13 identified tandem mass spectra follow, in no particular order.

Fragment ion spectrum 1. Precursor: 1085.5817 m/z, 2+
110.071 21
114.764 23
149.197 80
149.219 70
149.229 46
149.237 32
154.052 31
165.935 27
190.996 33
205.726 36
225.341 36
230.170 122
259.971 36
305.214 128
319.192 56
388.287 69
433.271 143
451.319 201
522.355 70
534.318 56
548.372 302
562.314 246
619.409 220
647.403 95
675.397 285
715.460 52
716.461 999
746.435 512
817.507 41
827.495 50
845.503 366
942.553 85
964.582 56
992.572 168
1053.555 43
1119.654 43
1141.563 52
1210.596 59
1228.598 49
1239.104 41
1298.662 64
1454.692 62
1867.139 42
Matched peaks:
m/z 451.319: y1 +K[+304.2071]
m/z 522.355: y2 +A
m/z 619.409: y3 +P
m/z 716.461: y4 +P
m/z 942.553: y6 +PE
m/z 433.271: b1 +[+304.2071]-Q
m/z 562.314: b2 +E
m/z 675.397: b3 +L
m/z 746.435: b4 +A
m/z 845.503: b5 +V
m/z 992.572: b6 +F
m/z 1141.563: b7 +C[+45.9877]
m/z 1228.598: b8 +S
m/z 1454.692: b10 +PE
m/z 827.495: b5-18
m/z 1210.596: b8-18
m/z 534.318: a2
m/z 647.403: a3
m/z 817.507: a5
m/z 305.214: intact tag
Suggested sequence: [+304.2071]-QELAVFC[+45.9877]SPEPPAK[+304.2071]
Assignment confidence: probable
Source protein: Talin-1 (Tln1, P26039)
Organism: Mus musculus

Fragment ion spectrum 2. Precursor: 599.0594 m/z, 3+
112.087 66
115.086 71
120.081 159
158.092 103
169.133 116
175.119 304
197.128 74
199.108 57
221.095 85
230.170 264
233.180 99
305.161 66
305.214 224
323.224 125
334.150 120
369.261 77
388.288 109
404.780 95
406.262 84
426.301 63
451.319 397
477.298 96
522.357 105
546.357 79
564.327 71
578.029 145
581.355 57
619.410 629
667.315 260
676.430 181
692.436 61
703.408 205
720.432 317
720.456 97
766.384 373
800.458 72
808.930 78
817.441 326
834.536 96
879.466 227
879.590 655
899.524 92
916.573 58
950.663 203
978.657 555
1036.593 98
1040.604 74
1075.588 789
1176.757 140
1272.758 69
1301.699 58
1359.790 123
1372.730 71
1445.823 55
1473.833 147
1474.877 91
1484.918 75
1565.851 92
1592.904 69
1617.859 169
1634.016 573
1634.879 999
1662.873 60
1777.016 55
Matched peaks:
m/z 451.319: y1 +K[+304.2071]
m/z 522.357: y2 +A
m/z 619.410: y3 +P
m/z 720.456: y4 +T
m/z 916.573: y6 +VP
m/z 369.261: b1^2+ +[+304.2071]-K[+304.2071]
m/z 404.780: b2^2+ +A
m/z 879.590: b3 +A
m/z 978.657: b4 +V
m/z 1176.757: b6 +PT
m/z 950.663: a4
m/z 305.214: intact tag
Suggested sequence: [+304.2071]-K[+304.2071]AAVPTPAK[+304.2071]
Assignment confidence: confident
Formula: C64[13C]21H146N14[15N]6O20
Calculated mass: 1794.1549 Da
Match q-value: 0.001
Source protein: Nucleolin (Ncl, P09405)
Organism: Mus musculus

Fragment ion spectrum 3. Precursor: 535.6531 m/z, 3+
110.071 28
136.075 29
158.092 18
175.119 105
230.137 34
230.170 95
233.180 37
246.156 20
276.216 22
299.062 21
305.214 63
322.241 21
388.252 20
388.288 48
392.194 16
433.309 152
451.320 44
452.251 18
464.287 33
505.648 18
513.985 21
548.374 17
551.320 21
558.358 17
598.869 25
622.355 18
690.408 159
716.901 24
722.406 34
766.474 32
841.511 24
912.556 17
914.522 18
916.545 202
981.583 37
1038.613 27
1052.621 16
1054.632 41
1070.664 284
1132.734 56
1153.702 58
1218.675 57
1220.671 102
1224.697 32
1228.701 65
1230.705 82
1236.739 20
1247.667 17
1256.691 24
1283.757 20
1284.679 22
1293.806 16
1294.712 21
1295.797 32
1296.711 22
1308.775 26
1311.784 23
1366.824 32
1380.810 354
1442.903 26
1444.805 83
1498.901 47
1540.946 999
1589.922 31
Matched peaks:
m/z 175.119: y1 +R
m/z 246.156: y2 +A
m/z 912.556: y5 +AK[+304.2071]Y
m/z 1054.632: y7 +AA
m/z 1153.702: y8 +V
m/z 452.251: b1 +[+304.2071]-M[+15.9949]
m/z 551.320: b2 +V
m/z 622.355: b3 +A
m/z 598.869: b6^2+ +AAK[+304.2071]
m/z 158.092: y1-17
m/z 392.194: y3-17
m/z 558.358: b3-64
m/z 1132.734: b6-64
m/z 1295.797: b7-64
m/z 1366.824: b8-64
m/z 136.075: imm. Y
m/z 305.214: intact tag
Suggested sequence: [+304.2071]-M[+15.9949]VAAAK[+304.2071]YAR
Assignment confidence: probable
Formula: C59[13C]14H123N15[15N]4O18S
Calculated mass: 1603.9365 Da
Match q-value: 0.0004
Source protein: ATP synthase F(1) complex subunit gamma, mitochondrial (Atp5f1c, Q91VR2)
Organism: Mus musculus

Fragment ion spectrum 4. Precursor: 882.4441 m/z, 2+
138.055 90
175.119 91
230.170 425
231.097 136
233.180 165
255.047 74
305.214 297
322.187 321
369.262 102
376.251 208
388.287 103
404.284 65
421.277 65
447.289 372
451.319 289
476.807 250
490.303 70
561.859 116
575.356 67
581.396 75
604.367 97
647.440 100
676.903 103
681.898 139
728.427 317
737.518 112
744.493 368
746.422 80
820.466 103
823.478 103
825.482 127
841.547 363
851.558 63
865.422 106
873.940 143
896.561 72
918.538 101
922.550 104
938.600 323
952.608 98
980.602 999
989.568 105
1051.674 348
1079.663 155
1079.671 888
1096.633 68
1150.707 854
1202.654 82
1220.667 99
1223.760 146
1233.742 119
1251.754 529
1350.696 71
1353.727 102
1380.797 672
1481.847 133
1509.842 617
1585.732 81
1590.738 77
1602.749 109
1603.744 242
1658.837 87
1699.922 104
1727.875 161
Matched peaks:
m/z 255.047: y2 +C[+45.9877]S
m/z 737.518: b1 +[+304.2071]-K[+304.2071]
m/z 851.558: b2 +N
m/z 980.602: b3 +E
m/z 1079.671: b4 +V
m/z 1150.707: b5 +A
m/z 1251.754: b6 +T
m/z 1380.797: b7 +E
m/z 1509.842: b8 +E
m/z 1658.837: b9 +C[+45.9877]
m/z 1233.742: b6-18
m/z 681.898: b7-18^2+
m/z 746.422: b8-18^2+
m/z 952.608: a3
m/z 1051.674: a4
m/z 1223.760: a6
m/z 1481.847: a8
m/z 231.097: internal TE
m/z 305.214: intact tag
Suggested sequence: [+304.2071]-K[+304.2071]NEVATEEC[+45.9877]S
Assignment confidence: probable
Source protein: Sentrin-specific protease 8 (Senp8, Q9D2Z4)
Organism: Mus musculus

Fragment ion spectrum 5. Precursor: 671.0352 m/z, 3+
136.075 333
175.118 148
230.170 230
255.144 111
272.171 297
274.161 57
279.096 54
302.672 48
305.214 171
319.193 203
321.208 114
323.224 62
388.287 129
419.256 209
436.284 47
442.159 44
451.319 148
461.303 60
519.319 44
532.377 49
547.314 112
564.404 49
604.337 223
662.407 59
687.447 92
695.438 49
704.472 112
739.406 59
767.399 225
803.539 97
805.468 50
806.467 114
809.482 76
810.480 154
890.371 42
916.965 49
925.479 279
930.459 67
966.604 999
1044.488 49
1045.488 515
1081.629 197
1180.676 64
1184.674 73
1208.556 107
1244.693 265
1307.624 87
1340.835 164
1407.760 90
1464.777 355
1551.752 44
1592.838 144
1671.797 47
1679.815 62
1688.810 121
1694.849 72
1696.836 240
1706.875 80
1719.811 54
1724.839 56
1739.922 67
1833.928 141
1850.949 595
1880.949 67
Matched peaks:
m/z 175.118: y1 +R
m/z 272.171: y2 +P
m/z 704.472: y3 +K[+304.2071]
m/z 803.539: y4 +V
m/z 966.604: y5 +Y
m/z 1081.629: y6 +D
m/z 1244.693: y7 +Y
m/z 1407.760: y8 +Y
m/z 1464.777: y9 +G
m/z 1592.838: y10 +Q
m/z 419.256: b1 +[+304.2071]-N
m/z 547.314: b2 +Q
m/z 604.337: b3 +G
m/z 767.399: b4 +Y
m/z 930.459: b5 +Y
m/z 1045.488: b6 +D
m/z 1208.556: b7 +Y
m/z 1307.624: b8 +V
m/z 1739.922: b9 +K[+304.2071]
m/z 255.144: y2-17
m/z 687.447: y3-17
m/z 519.319: a2
m/z 739.406: a4
m/z 279.096: internal YD
m/z 442.159: internal YYD
m/z 532.377: internal VK[+304.2071]
m/z 695.438: internal YVK[+304.2071]
m/z 136.075: imm. Y
m/z 305.214: intact tag
Suggested sequence: [+304.2071]-NQGYYDYVK[+304.2071]PR
Assignment confidence: confident
Formula: C80[13C]14H141N19[15N]4O25
Calculated mass: 2010.0820 Da
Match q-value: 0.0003
Source protein: 2-oxoglutarate dehydrogenase complex component E1 (Ogdh, Q60597)
Organism: Mus musculus

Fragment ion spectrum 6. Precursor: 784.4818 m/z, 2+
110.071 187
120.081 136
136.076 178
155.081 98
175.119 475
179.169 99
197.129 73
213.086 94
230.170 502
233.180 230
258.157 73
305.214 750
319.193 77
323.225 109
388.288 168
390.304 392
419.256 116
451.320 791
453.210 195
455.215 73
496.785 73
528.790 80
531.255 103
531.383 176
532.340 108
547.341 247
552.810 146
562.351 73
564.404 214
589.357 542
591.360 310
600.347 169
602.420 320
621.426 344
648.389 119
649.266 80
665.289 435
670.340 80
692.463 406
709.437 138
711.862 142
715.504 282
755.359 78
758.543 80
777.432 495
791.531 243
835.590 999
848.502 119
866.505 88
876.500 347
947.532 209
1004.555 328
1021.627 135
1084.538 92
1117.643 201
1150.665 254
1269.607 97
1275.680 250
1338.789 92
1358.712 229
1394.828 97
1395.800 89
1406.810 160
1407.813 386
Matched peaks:
m/z 451.320: y1 +K[+304.2071]
m/z 564.404: y2 +L
m/z 621.426: y3 +G
m/z 692.463: y4 +A
m/z 791.531: y5 +V
m/z 1021.627: y7 +TE
m/z 1150.665: y8 +E
m/z 547.341: b2 +[+304.2071]-IE
m/z 648.389: b3 +T
m/z 777.432: b4 +E
m/z 876.500: b5 +V
m/z 947.532: b6 +A
m/z 1004.555: b7 +G
m/z 1117.643: b8 +L
m/z 390.304: a1
m/z 848.502: a5
m/z 305.214: intact tag
Suggested sequence: [+304.2071]-IETEVAGLK[+304.2071]
Assignment confidence: confident
Formula: C58[13C]14H124N12[15N]4O21
Calculated mass: 1566.9478 Da
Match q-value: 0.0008
Source protein: Mitochondrial calcium uniporter regulator 1 (Mcur1, Q9CXD6)
Organism: Mus musculus

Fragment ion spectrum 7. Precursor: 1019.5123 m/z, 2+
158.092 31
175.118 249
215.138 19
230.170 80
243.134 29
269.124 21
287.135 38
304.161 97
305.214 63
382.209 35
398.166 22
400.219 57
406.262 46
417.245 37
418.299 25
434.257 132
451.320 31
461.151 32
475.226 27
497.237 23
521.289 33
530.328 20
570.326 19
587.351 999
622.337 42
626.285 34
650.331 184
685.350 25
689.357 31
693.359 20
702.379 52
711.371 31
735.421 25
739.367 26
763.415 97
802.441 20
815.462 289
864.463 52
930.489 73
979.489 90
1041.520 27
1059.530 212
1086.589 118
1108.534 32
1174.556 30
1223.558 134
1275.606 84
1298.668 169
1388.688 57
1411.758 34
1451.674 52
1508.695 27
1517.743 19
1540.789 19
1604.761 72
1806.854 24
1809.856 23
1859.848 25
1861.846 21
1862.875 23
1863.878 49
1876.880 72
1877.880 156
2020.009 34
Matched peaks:
m/z 175.118: y1 +R
m/z 304.161: y2 +E
m/z 417.245: y3 +L
m/z 530.328: y4 +I
m/z 587.351: y5 +G
m/z 702.379: y6 +D
m/z 815.462: y7 +I
m/z 930.489: y8 +D
m/z 1059.530: y9 +E
m/z 1174.556: y10 +D
m/z 1275.606: y11 +T
m/z 1388.688: y12 +I
m/z 1517.743: y13 +E
m/z 1604.761: y14 +S
m/z 434.257: b1 +[+304.2071]-E
m/z 521.289: b2 +S
m/z 650.331: b3 +E
m/z 763.415: b4 +I
m/z 864.463: b5 +T
m/z 979.489: b6 +D
m/z 1108.534: b7 +E
m/z 1223.558: b8 +D
m/z 1451.674: b10 +ID
m/z 1508.695: b11 +G
m/z 158.092: y1-17
m/z 287.135: y2-17
m/z 400.219: y3-17
m/z 570.326: y5-17
m/z 685.350: y6-17
m/z 1041.520: y9-18
m/z 406.262: a1
m/z 622.337: a3
m/z 735.421: a4
m/z 215.138: internal IT
m/z 243.134: internal EI
m/z 461.151: internal TDED
m/z 305.214: intact tag
Suggested sequence: [+304.2071]-ESEITDEDIDGILER
Assignment confidence: confident
Formula: C79[13C]7H141N19[15N]2O35
Calculated mass: 2037.0074 Da
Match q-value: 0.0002
Source protein: SWI/SNF-related matrix-associated actin-dependent regulator of chromatin subfamily A member 5 (Smarca5, Q91ZW3)
Organism: Mus musculus

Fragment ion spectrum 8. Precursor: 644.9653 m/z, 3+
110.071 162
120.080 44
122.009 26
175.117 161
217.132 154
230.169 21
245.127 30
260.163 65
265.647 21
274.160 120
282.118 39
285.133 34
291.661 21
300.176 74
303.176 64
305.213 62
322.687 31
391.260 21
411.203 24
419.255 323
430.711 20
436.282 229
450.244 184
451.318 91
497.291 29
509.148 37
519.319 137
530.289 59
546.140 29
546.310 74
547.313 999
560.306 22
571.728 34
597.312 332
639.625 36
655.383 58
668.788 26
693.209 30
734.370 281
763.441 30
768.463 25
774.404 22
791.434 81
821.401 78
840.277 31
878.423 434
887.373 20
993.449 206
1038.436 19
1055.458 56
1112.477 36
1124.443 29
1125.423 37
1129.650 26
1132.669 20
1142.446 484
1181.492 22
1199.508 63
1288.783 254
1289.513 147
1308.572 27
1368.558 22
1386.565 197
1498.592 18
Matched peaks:
m/z 175.117: y1 +R
m/z 303.176: y2 +Q
m/z 450.244: y3 +F
m/z 597.312: y4 +F
m/z 734.370: y5 +H
m/z 821.401: y6 +S
m/z 411.203: y6^2+
m/z 878.423: y7 +G
m/z 993.449: y8 +D
m/z 1142.446: y9 +C[+45.9877]
m/z 571.728: y9^2+
m/z 1289.513: y10 +F
m/z 1386.565: y11 +P
m/z 419.255: b1 +[+304.2071]-N
m/z 547.313: b2 +Q
m/z 791.434: b4 +PF
m/z 1055.458: b6 +C[+45.9877]D
m/z 1112.477: b7 +G
m/z 1199.508: b8 +S
m/z 668.788: b9^2+ +H
m/z 430.711: y7-18^2+
m/z 1124.443: y9-18
m/z 1125.423: y9-17
m/z 1368.558: y11-18
m/z 530.289: b2-17
m/z 774.404: b4-17
m/z 1038.436: b6-17
m/z 1181.492: b8-18
m/z 391.260: a1
m/z 519.319: a2
m/z 763.441: a4
m/z 217.132: internal PF-28
m/z 245.127: internal PF
m/z 282.118: internal GSH
m/z 285.133: internal HF
m/z 509.148: internal PFC[+45.9877]D
m/z 110.071: imm. H
m/z 120.080: imm. F
m/z 305.213: intact tag
Suggested sequence: [+304.2071]-NQPFC[+45.9877]DGSHFFQR
Assignment confidence: probable
Source protein: CDGSH iron-sulfur domain-containing protein 3, mitochondrial (Cisd3, B1AR13)
Organism: Mus musculus

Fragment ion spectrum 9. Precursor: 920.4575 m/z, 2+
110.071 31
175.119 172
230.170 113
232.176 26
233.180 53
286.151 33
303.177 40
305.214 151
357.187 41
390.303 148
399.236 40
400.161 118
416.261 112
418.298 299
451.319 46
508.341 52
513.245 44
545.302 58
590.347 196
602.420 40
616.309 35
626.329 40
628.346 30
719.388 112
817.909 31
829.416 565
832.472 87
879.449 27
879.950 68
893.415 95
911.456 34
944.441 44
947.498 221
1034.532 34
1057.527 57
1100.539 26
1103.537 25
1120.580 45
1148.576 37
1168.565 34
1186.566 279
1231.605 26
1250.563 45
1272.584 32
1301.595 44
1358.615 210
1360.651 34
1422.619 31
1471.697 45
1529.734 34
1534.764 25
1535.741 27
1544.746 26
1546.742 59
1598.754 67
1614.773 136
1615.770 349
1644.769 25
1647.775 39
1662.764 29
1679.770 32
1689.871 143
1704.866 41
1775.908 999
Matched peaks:
m/z 175.119: y1 +R
m/z 303.177: y2 +Q
m/z 416.261: y3 +L
m/z 545.302: y4 +E
m/z 893.415: y7 +SNM[+15.9949]
m/z 1250.563: y10 +ELD
m/z 1422.619: y12 +GD
m/z 418.298: b1 +[+304.2071]-I
m/z 590.347: b3 +GD
m/z 719.388: b4 +E
m/z 832.472: b5 +L
m/z 947.498: b6 +D
m/z 1034.532: b7 +S
m/z 1148.576: b8 +N
m/z 286.151: y2-17
m/z 399.236: y3-17
m/z 829.416: y7-64
m/z 944.441: y8-64
m/z 1057.527: y9-64
m/z 1186.566: y10-64
m/z 1301.595: y11-64
m/z 1358.615: y12-64
m/z 1231.605: b9-64
m/z 1360.651: b10-64
m/z 1647.775: b12-18
m/z 390.303: a1
m/z 1120.580: a8
m/z 911.456: precursor-18^2+
m/z 305.214: intact tag
Suggested sequence: [+304.2071]-IGDELDSNM[+15.9949]ELQR
Assignment confidence: confident
Formula: C69[13C]7H127N19[15N]2O29S
Calculated mass: 1838.9005 Da
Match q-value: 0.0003
Source protein: Apoptosis regulator BAX (Bax, Q07813)
Organism: Mus musculus

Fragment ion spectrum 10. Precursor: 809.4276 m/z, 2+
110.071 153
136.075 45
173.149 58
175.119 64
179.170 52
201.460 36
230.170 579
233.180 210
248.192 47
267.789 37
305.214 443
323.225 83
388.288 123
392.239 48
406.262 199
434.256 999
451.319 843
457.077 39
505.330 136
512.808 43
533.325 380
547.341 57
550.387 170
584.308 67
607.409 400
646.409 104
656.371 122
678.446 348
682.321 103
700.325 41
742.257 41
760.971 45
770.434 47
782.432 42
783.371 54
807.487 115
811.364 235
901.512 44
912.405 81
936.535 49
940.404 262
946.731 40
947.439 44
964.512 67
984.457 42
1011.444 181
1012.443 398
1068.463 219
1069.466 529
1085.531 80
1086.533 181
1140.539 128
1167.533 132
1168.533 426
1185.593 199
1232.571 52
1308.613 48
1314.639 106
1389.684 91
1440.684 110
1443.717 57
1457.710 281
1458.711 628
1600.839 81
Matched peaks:
m/z 451.319: y1 +K[+304.2071]
m/z 550.387: y2 +V
m/z 607.409: y3 +G
m/z 678.446: y4 +A
m/z 807.487: y5 +E
m/z 936.535: y6 +E
m/z 1085.531: y7 +C[+45.9877]
m/z 434.256: b1 +[+304.2071]-E
m/z 533.325: b2 +V
m/z 682.321: b3 +C[+45.9877]
m/z 811.364: b4 +E
m/z 940.404: b5 +E
m/z 1011.444: b6 +A
m/z 1068.463: b7 +G
m/z 1167.533: b8 +V
m/z 406.262: a1
m/z 505.330: a2
m/z 783.371: a4
m/z 912.405: a5
m/z 305.214: intact tag
Suggested sequence: [+304.2071]-EVC[+45.9877]EEAGVK[+304.2071]
Assignment confidence: probable

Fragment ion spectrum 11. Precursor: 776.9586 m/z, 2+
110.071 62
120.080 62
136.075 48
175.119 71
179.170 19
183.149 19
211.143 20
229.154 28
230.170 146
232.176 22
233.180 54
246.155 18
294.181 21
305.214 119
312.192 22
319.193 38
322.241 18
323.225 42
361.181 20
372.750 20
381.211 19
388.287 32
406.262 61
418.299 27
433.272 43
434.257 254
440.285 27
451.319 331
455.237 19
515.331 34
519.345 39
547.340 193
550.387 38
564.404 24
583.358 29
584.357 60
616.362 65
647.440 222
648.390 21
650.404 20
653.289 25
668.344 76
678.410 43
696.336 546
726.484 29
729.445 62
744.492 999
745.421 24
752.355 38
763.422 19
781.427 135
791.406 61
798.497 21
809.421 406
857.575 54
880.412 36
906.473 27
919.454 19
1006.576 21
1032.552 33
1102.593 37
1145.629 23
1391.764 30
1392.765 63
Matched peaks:
m/z 451.319: y1 +K[+304.2071]
m/z 550.387: y2 +V
m/z 647.440: y3 +P
m/z 744.492: y4 +P
m/z 372.750: y4^2+
m/z 857.575: y5 +L
m/z 1006.576: y6 +C[+45.9877]
m/z 434.257: b1 +[+304.2071]-E
m/z 547.340: b2 +L
m/z 696.336: b3 +C[+45.9877]
m/z 809.421: b4 +L
m/z 906.473: b5 +P
m/z 1102.593: b7 +PV
m/z 726.484: y4-18
m/z 791.406: b4-18
m/z 406.262: a1
m/z 519.345: a2
m/z 668.344: a3
m/z 781.427: a4
m/z 183.149: internal LP-28
m/z 211.143: internal LP
m/z 294.181: internal PPV
m/z 305.214: intact tag
Suggested sequence: [+304.2071]-ELC[+45.9877]LPPVK[+304.2071]
Assignment confidence: probable
Source protein: Iron-sulfur cluster assembly enzyme ISCU (Iscu, Q9D7P6)
Organism: Mus musculus

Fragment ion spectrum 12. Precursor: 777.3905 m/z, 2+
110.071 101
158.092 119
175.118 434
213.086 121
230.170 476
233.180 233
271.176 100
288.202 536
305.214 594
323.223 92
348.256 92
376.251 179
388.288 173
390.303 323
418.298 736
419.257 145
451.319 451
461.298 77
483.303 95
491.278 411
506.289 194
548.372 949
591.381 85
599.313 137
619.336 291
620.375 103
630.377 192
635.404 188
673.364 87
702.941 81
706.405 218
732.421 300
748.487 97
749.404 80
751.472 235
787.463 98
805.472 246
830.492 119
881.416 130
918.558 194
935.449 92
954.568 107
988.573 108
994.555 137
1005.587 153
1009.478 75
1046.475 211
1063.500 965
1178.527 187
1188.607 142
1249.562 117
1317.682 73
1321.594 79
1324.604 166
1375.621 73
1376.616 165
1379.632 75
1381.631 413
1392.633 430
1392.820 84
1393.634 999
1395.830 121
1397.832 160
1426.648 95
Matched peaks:
m/z 175.118: y1 +R
m/z 288.202: y2 +L
m/z 673.364: y5 +QQE
m/z 935.449: y7 +LC[+45.9877]
m/z 1063.500: y8 +Q
m/z 1178.527: y9 +D
m/z 376.251: b1 +[+304.2071]-A
m/z 491.278: b2 +D
m/z 619.336: b3 +Q
m/z 732.421: b4 +L
m/z 881.416: b5 +C[+45.9877]
m/z 1009.478: b6 +Q
m/z 158.092: y1-17
m/z 271.176: y2-17
m/z 1046.475: y8-17
m/z 348.256: a1
m/z 305.214: intact tag
Suggested sequence: [+304.2071]-ADQLC[+45.9877]QQELR
Assignment confidence: probable
Source protein: Peripherin (Prph, P15331)
Organism: Mus musculus

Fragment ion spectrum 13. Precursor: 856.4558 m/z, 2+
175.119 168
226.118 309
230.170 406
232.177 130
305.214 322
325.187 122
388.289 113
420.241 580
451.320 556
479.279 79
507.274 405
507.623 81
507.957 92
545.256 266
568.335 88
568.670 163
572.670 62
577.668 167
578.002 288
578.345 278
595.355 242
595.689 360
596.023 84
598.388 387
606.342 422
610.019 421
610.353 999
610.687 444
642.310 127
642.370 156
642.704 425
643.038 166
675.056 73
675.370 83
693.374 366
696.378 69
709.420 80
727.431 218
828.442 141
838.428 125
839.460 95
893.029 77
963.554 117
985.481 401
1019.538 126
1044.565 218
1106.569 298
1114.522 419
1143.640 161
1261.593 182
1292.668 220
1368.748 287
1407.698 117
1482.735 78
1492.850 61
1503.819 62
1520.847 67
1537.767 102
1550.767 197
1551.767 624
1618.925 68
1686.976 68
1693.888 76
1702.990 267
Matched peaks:
m/z 451.320: y1 +K[+304.2071]
m/z 598.388: y2 +F
m/z 727.431: y3 +E
m/z 1019.538: y5 +YE
m/z 1106.569: y6 +S
m/z 1292.668: y8 +SV
m/z 420.241: b1 +[+304.2071]-D
m/z 507.274: b2 +S
m/z 606.342: b3 +V
m/z 693.374: b4 +S
m/z 985.481: b6 +YE
m/z 1114.522: b7 +E
m/z 1261.593: b8 +F
m/z 709.420: y3-18
m/z 675.370: b4-18
m/z 838.428: b5-18
m/z 479.279: a2
m/z 578.345: a3
m/z 305.214: intact tag
Suggested sequence: [+304.2071]-DSVSYEEFK[+304.2071]
Assignment confidence: confident
Formula: C65[13C]14H120N12[15N]4O25
Calculated mass: 1710.8962 Da
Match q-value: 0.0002
Source protein: Lysophosphatidylcholine acyltransferase 2 (Lpcat2, Q8BYI6)
Organism: Mus musculus

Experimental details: Source species: Mus musculus. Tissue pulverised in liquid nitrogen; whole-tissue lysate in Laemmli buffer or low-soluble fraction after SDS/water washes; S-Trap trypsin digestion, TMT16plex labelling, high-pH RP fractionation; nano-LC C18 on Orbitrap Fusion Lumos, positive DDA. Protease: trypsin. The instrument in this experiment was Orbitrap Fusion Lumos.